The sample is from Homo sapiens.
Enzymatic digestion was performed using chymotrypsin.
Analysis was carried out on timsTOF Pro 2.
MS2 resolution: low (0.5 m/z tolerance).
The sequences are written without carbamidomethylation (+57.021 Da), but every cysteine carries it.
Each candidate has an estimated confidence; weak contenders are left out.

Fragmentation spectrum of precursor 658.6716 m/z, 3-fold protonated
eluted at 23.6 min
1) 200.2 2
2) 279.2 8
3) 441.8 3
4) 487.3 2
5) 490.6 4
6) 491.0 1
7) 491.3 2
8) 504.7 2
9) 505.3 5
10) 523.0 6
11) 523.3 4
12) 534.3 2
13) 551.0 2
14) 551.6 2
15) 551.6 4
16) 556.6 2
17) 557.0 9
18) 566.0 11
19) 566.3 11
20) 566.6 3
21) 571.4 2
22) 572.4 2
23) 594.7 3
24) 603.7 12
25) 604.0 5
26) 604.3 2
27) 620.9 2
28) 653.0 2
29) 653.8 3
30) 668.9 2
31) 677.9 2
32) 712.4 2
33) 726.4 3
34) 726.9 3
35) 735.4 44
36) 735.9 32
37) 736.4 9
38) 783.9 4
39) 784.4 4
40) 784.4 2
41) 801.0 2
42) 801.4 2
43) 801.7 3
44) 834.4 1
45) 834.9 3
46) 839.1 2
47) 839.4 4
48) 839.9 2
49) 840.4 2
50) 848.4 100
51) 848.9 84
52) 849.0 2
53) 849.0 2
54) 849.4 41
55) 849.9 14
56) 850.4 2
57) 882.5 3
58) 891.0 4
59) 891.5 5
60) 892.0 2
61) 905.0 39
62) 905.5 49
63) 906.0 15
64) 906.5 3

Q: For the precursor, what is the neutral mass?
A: Mass (neutral) 1972.993 Da, computed as (m/z − 1.00728) × 3.

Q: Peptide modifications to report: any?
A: No, there is none to report.

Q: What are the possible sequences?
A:
  KKEGKPTIVEEDDPELF (99%)

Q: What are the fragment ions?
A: y2 (279.2); b8^2 (441.8); y4 (505.3); b15^3 (566.0); b5 (571.4); b12^2 (677.9); y6 (735.4); b14^2 (783.9); b15^2 (848.4); b8 (882.5); b16^2 (905.0)

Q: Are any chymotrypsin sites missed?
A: The enzyme failed to cut after L16, giving a count of 1.